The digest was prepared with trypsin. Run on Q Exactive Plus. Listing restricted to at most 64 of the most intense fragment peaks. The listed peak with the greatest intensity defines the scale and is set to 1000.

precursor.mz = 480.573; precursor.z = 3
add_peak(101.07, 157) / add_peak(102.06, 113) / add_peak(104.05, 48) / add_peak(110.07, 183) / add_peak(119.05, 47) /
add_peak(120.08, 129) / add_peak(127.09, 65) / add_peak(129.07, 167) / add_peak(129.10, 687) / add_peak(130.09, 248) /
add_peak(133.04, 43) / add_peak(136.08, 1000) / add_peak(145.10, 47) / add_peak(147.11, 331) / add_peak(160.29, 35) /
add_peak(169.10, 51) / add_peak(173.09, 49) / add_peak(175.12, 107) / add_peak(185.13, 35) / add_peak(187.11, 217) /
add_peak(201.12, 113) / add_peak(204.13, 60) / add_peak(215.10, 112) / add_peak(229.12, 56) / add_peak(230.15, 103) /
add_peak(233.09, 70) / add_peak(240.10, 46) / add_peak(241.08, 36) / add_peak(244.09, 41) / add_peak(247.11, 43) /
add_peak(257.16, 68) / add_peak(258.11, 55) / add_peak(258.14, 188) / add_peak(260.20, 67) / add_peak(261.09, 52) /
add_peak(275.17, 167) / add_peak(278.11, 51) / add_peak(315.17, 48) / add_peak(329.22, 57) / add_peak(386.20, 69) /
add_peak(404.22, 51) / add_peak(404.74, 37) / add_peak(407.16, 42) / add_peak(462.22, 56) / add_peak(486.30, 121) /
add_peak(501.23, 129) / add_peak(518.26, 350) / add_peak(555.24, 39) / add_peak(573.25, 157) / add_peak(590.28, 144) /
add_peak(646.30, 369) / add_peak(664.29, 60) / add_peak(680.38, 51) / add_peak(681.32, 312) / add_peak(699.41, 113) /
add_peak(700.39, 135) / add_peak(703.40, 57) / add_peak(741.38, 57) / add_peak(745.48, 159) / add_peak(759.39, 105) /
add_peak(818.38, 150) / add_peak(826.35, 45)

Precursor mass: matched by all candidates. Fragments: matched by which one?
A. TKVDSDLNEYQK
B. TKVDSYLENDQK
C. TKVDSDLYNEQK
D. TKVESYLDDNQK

C

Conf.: 99%
Labelled peaks:
- Imm-Y, 136.08
- y1-H2O, 129.10
- b6, 646.30
- y4, 518.26
- y1, 147.11
- y5, 681.32
- y1-NH3, 130.09
- int VD-CO, 187.11
- y2-NH3, 258.14
- y2, 275.17
- Imm-Q, 101.07
- y4-NH3, 501.23
- int DL-CO, 201.12
- Imm-E, 102.06
- int VD, 215.10
- b7, 759.39
- b2, 230.15
- y3-H2O, 386.20
- y2-H2O, 257.16
- y5-NH3, 664.29
- b3, 329.22
- b7-H2O, 741.38
- int DL, 229.12
- int EQ, 258.11
- int YN, 278.11
- y3, 404.22
- int EQ-H2O, 240.10
- int YNE, 407.16
- int NE, 244.09